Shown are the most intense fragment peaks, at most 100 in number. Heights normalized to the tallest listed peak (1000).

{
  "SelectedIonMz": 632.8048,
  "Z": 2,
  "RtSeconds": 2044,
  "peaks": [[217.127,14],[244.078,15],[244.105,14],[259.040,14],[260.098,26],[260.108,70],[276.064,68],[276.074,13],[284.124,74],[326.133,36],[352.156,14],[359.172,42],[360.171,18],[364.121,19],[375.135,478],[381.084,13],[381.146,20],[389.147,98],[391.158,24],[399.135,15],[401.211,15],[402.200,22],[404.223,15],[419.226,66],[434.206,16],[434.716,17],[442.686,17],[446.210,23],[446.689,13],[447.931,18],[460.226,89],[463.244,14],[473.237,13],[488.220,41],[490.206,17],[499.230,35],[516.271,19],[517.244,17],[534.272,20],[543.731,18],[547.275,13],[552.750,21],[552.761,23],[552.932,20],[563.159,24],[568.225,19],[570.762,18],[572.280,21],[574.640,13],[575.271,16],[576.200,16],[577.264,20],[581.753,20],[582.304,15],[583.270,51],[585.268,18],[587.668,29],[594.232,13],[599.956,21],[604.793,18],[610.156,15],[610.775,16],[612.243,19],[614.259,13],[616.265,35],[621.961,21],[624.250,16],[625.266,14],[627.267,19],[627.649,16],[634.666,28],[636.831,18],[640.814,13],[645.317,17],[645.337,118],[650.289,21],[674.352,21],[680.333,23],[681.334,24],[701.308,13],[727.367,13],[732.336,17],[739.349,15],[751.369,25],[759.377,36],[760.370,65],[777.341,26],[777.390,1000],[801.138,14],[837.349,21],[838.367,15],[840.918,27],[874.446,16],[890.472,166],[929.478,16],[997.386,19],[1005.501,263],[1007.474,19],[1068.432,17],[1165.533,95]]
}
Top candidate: VC[+57.0215]DIPFNSANK
ID confidence: very high
Formula: C54H85N15O18S
Calculated monoisotopic mass: 1263.5918 Da
Precursor error: +2.6 ppm
Matched intensity: 63%
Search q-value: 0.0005
Precursor neutral mass: 1263.595 Da
Order not shown by the fragments: S8-K11
Fragment ions: 260.108 -> b2, 276.064 -> internal C[+57.0215]D, 359.172 -> internal PFN, 375.135 -> b3, 389.147 -> internal C[+57.0215]DI, 401.211 -> y4-18, 402.200 -> y4-17, 419.226 -> y4, 460.226 -> a4, 473.237 -> internal DIPF, 488.220 -> b4, 517.244 -> internal PFNSA, 583.270 -> y10^2, 585.268 -> b5, 680.333 -> y6, 732.336 -> b6, 759.377 -> y7-18, 760.370 -> y7-17, 777.390 -> y7, 890.472 -> y8, 1005.501 -> y9, 1165.533 -> y10

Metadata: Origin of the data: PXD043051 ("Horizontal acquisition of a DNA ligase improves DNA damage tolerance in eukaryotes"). Sample from Adineta vaga. The sample: material: whole animal soluble protein extract. The peptides come from proteins digested with trypsin. The mass spectrometer was timsTOF Pro.